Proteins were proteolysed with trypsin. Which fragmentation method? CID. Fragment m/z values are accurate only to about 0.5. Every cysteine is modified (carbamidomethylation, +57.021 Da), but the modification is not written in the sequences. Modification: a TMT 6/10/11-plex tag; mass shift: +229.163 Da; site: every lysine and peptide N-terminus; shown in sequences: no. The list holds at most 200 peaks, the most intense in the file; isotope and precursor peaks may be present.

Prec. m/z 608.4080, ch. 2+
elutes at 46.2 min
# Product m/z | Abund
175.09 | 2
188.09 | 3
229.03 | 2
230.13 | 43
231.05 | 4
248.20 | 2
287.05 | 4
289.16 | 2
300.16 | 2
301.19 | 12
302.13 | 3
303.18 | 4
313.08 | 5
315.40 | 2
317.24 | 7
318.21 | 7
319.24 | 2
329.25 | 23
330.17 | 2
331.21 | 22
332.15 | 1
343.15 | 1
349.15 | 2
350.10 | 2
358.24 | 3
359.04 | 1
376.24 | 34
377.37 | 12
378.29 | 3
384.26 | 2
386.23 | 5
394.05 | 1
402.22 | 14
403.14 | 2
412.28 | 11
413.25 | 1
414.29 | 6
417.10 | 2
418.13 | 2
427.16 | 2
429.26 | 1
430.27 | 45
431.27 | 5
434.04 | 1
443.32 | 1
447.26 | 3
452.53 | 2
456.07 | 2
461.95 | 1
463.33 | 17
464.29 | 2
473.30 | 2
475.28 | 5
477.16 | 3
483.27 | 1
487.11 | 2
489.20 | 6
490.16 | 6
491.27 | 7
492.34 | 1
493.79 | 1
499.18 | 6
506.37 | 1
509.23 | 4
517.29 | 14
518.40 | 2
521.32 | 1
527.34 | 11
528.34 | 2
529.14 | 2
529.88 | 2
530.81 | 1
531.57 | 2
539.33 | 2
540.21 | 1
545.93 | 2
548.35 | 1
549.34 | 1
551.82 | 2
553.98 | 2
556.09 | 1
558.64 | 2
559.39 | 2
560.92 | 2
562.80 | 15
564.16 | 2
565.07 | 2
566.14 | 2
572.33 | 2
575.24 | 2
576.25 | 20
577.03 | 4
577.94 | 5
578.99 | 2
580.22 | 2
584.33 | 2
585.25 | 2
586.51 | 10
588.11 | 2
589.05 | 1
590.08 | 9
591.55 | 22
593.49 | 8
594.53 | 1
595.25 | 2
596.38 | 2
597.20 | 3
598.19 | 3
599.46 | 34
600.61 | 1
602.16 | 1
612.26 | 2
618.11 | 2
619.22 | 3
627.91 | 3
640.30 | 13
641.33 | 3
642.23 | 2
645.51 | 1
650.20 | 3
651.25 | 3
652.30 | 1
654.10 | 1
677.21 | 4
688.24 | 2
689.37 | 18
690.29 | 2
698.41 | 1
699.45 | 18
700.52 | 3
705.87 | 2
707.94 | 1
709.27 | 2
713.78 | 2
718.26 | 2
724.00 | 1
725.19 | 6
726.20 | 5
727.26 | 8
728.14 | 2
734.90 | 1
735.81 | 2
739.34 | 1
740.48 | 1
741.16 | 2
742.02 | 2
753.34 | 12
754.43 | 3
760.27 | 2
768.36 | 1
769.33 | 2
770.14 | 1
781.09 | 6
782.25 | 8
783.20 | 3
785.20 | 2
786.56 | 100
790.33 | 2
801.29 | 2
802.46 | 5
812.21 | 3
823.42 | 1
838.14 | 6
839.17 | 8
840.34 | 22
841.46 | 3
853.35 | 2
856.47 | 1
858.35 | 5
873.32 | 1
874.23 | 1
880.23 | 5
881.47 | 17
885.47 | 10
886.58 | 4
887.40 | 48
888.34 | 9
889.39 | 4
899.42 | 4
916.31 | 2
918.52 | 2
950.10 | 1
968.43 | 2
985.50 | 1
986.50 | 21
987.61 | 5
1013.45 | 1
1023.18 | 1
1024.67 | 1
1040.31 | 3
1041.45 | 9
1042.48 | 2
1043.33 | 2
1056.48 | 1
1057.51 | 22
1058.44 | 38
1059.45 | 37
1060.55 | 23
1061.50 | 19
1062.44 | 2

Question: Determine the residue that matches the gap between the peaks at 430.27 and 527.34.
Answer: That is a gap of 97.07, so it matches proline (P) (residue mass 97.05).

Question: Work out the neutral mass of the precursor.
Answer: With 1.00728 as the proton mass, (m/z − 1.00728) × 2 = 1214.801 Da.

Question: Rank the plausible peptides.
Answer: TVPLLSK
Match confidence: very likely

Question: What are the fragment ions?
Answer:
| m/z | ion |
|---|---|
| 376.24 | y1+ |
| 463.33 | y2+ |
| 576.25 | y3+ |
| 689.37 | y4+ |
| 786.56 | y5+ |
| 885.47 | y6+ |
| 331.21 | b1+ |
| 430.27 | b2+ |
| 527.34 | b3+ |
| 640.30 | b4+ |
| 753.34 | b5+ |
| 840.34 | b6+ |
| 358.24 | y1-H2O+ |
| 412.28 | b2-H2O+ |
| 509.23 | b3-H2O+ |
| 303.18 | a1+ |
| 402.22 | a2+ |
| 599.46 | precursor-H2O++ |
| 377.37 | y1+ isotope |
| 413.25 | b2-H2O+ isotope |
| 431.27 | b2+ isotope |
| 464.29 | y2+ isotope |
| 528.34 | b3+ isotope |
| 641.33 | b4+ isotope |
| 690.29 | y4+ isotope |
| 754.43 | b5+ isotope |
| 841.46 | b6+ isotope |
| 886.58 | y6+ isotope |

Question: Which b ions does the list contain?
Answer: b1, b2, b3, b4, b5 and b6.

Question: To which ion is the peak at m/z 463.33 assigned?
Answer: What appears at m/z 463.33 is y2+, namely the last 2 residues (SK), charge 1+.

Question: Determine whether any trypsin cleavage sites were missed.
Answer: Missed sites: 0.

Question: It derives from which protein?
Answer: Rac GTPase-activating protein 1 (RACGAP1, Q9H0H5), residues 405 to 411.